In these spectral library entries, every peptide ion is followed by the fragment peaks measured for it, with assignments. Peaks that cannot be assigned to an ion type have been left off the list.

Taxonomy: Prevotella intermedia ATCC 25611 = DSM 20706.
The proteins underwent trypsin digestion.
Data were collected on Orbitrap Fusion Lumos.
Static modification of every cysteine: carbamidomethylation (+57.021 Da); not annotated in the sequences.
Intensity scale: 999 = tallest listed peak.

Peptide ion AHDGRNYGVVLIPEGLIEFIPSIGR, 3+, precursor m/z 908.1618
[120.080, 115] = imm F
[136.075, 162] = imm Y
[175.119, 193] = y1
[209.103, 162] = b2
[227.102, 122] = internal PE
[284.124, 216] = internal PEG
[300.155, 117] = internal EGL
[485.729, 324] = b9²⁺
[512.281, 156] = y5-NH3
[529.309, 344] = y5
[535.263, 616] = b10²⁺
[591.804, 323] = b11²⁺
[642.393, 152] = y6
[648.345, 160] = b12²⁺
[789.463, 205] = y7
[918.511, 243] = y8
[970.442, 165] = b9
[1031.590, 229] = y9
[1069.511, 177] = b10
[1182.605, 268] = b11
[1201.688, 158] = y11
[1295.688, 383] = b12
[1427.789, 999] = y13
Conf.: 0.99

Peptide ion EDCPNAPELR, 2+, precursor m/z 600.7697
[86.096, 143] = imm L/I
[102.055, 55] = a1
[133.043, 380] = imm C(cam)
[175.119, 174] = y1
[227.066, 99] = b2-H2O
[283.141, 89] = internal PNA
[288.203, 176] = y2
[387.097, 163] = b3-H2O
[390.205, 60] = y7-NH3²⁺
[398.719, 250] = y7²⁺
[405.108, 70] = b3
[478.734, 40] = y8²⁺
[479.236, 48] = y8²⁺+i
[497.272, 45] = y4-NH3
[514.299, 448] = y4
[585.335, 197] = y5
[699.379, 205] = y6
[779.404, 102] = y7-NH3
[796.431, 999] = y7
[956.464, 58] = y8
Conf.: 0.99

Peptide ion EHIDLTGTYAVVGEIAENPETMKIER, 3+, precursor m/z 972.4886
[110.071, 479] = imm H
[136.076, 926] = imm Y
[143.118, 127] = internal AV-CO
[171.113, 169] = internal AV
[175.119, 459] = y1
[187.071, 127] = internal GE
[197.129, 119] = internal LT-H2O
[201.123, 152] = internal ID-CO
[215.139, 123] = internal LT
[227.102, 118] = internal PE
[229.118, 130] = internal ID
[249.098, 499] = b2-H2O
[267.109, 769] = b2
[286.140, 170] = internal VGE
[300.156, 156] = internal GEI
[380.194, 299] = b3
[417.246, 153] = y3
[477.211, 297] = b4-H2O
[495.220, 246] = b4
[502.264, 169] = y8²⁺
[506.741, 195] = b9-H2O²⁺
[551.265, 315] = b10²⁺
[559.288, 133] = y9²⁺
[600.798, 136] = b11²⁺
[608.304, 238] = b5
[676.380, 161] = y5
[691.343, 153] = b6-H2O
[777.429, 212] = y6
[849.412, 376] = b8-H2O
[867.422, 248] = b8
[1003.526, 999] = y8
[1012.474, 219] = b9-H2O
[1030.483, 141] = b9
[1031.485, 159] = b9+i
[1083.514, 244] = b10-H2O
[1101.525, 767] = b10
[1117.571, 522] = y9
[1182.577, 138] = b11-H2O
[1200.587, 406] = b11
[1229.595, 131] = y10-NH3
[1246.613, 378] = y10
[1300.631, 178] = y11-NH3
[1317.648, 930] = y11
[1430.731, 340] = y12
[1485.726, 145] = b14
[1616.796, 564] = y14
[1617.800, 644] = y14+i
[1715.870, 239] = y15
[1716.868, 315] = y15+i
[1814.943, 120] = y16
Conf.: 0.99

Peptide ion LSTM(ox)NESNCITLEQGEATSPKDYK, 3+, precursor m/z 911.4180
[129.102, 256] = y1-H2O
[130.086, 96] = y1-NH3
[133.043, 153] = imm C(cam)
[147.113, 312] = y1
[183.113, 91] = b2-H2O
[187.145, 180] = internal IT-CO
[201.124, 103] = b2
[215.139, 275] = internal IT
[226.155, 355] = internal PK
[243.133, 110] = internal LE
[244.093, 112] = internal NE
[262.085, 119] = internal M(ox)N
[284.160, 254] = b3-H2O
[310.177, 866] = y2
[344.182, 159] = internal TLE
[425.203, 225] = y3
[450.168, 112] = internal STM(ox)N
[548.269, 150] = y10²⁺
[650.351, 999] = y5
[737.384, 431] = y6
[838.431, 340] = y7
[909.471, 427] = y8
[1020.981, 264] = y18²⁺
[1038.509, 207] = y9
[1053.401, 130] = b9
[1095.532, 902] = y10
[1142.525, 268] = y20²⁺
[1206.563, 271] = y11-NH3
[1207.569, 273] = y11-NH3+i
[1223.594, 413] = y11
[1249.522, 193] = b11-H2O
[1352.632, 475] = y12
[1465.723, 188] = y13
[1566.765, 303] = y14
Conf.: 0.99